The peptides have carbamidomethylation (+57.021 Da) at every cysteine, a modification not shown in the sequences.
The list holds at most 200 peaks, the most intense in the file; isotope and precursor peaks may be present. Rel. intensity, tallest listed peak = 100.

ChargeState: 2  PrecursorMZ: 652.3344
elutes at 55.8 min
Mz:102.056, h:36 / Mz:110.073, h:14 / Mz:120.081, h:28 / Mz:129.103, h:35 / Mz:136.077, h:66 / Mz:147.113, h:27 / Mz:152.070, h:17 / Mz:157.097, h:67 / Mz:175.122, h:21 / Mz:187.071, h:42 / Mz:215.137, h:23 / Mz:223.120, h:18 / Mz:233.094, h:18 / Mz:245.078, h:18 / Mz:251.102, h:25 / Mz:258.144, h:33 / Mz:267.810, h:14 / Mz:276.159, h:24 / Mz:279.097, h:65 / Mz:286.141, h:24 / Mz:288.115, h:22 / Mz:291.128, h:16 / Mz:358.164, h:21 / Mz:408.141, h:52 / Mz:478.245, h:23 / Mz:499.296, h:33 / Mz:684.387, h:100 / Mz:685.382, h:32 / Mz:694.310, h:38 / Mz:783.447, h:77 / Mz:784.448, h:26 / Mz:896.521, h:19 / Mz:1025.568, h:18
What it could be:
1. YDELVANPNIR [0.99]
Calculated monoisotopic mass: 1302.6568 Da
Error: -2.0 ppm
Bonds covered: 6 of 10
From protein: Ribonucleoside-diphosphate reductase (nrdE, A0A0H2ZNG8)
Protein positions: 325-335
Protein's organism: Streptococcus pneumoniae
Precursor neutral mass: 1302.654 Da
Order not fixed by the main ion series: Y1-D2, A6-N7, P8-I10
Peak identities: 175.122 y1, 499.296 y4, 684.387 y6, 783.447 y7, 896.521 y8, 1025.568 y9, 279.097 b2, 408.141 b3, 251.102 a2, 245.078 int DE, 358.164 int DEL, 102.056 imm. E, 136.077 imm. Y, 784.448 y7 13C

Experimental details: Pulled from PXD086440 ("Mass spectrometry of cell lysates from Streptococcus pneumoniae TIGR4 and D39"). The study's record names Streptococcus pneumoniae TIGR4 and Streptococcus pneumoniae D39. Proteolytic enzyme: trypsin. For these measurements the instrument was Q Exactive HF.